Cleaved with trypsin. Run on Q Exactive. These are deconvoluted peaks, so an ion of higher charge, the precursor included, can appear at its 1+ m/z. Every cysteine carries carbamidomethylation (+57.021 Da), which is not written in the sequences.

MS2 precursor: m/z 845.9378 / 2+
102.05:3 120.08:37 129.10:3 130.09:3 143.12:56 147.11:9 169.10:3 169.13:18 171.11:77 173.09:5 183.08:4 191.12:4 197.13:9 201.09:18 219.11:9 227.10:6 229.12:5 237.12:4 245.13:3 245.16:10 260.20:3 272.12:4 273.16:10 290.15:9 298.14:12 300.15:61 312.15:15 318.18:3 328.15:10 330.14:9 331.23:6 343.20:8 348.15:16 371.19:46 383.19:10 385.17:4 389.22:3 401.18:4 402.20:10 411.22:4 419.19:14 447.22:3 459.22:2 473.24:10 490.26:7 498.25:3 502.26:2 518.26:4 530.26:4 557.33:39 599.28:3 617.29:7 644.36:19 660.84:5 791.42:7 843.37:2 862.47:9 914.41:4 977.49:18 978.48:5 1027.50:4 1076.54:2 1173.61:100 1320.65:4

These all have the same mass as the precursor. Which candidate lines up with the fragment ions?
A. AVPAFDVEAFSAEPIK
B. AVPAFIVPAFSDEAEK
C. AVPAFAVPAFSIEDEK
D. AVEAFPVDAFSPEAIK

Answer: D
Matching b and y ions: 7 for A, 2 for B, 3 for C and 14 for D.

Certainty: 0.99
Identified fragments: {"y11+": 1173.61, "b2+": 171.11, "b3+": 300.15, "a2+": 143.12, "b4+": 371.19, "y5+": 557.33, "immonium F": 120.08, "y6+": 644.36, "internal EA": 201.09, "y9+": 977.49, "internal PV-CO": 169.13, "internal EAF": 348.15, "internal PVD": 312.15, "internal PEA": 298.14, "internal PVDA": 383.19, "y8+": 862.47, "y1+": 147.11, "internal PV": 197.13, "internal EAF-H2O": 330.14, "internal AF": 219.11, "a4+": 343.20, "a5+": 490.26, "internal PVDAFS": 617.29, "y7+": 791.42, "y3+": 331.23, "internal PE": 227.10, "internal EA-CO": 173.09, "internal VE": 229.12, "y12++": 660.84, "internal EA-H2O": 183.08, "internal AF-CO": 191.12, "internal PEAI": 411.22, "internal PVDAF": 530.26, "internal SPEA": 385.17, "b5+": 518.26, "y1-H2O+": 129.10, "y2+": 260.20, "y1-NH3+": 130.09, "internal FP": 245.13, "internal VEAF": 447.22, "immonium E": 102.05, "internal FPVD": 459.22}